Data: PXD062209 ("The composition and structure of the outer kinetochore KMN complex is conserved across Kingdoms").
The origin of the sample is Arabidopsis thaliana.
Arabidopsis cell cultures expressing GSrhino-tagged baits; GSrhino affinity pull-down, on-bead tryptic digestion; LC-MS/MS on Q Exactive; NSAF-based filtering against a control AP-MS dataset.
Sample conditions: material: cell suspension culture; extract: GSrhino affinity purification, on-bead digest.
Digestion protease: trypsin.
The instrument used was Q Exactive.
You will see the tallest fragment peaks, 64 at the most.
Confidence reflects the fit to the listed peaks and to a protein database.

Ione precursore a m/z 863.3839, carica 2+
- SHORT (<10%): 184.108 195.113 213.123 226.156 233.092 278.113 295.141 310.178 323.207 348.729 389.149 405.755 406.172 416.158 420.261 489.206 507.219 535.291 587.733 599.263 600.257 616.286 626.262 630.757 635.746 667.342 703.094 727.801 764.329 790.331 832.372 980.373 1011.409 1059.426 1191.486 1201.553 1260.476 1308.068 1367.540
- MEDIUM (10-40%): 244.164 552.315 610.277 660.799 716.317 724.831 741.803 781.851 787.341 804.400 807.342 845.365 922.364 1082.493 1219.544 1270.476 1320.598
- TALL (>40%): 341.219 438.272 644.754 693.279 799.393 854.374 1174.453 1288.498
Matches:
1) YNQTHYDHDNPPPK (high, 99%)
Calculated mass: 1724.7543 Da
Bonds covered: 13 of 13
Observed mass: 1724.753 Da
Residues whose order the peaks leave open: none
Peak identities: 244.164: y2; 341.219: y3; 438.272: y4; 552.315: y5; 667.342: y6; 804.400: y7; 1082.493: y9; 1219.544: y10; 610.277: y10++; 1320.598: y11; 660.799: y11++; 724.831: y12++; 781.851: y13++; 278.113: b2; 406.172: b3; 507.219: b4; 807.342: b6; 922.364: b7; 1059.426: b8; 1174.453: b9; 587.733: b9++; 1288.498: b10; 644.754: b10++; 693.279: b11++; 741.803: b12++; 790.331: b13++; 226.156: y2-H2O; 323.207: y3-H2O; 420.261: y4-H2O; 535.291: y5-NH3; 716.317: y12-NH3++; 389.149: b3-NH3; 489.206: b4-H2O; 626.262: b5-H2O; 1270.476: b10-H2O; 635.746: b10-H2O++; 1367.540: b11-H2O; 854.374: parent-H2O++; 195.113: internal-PP; 416.158: internal-HYD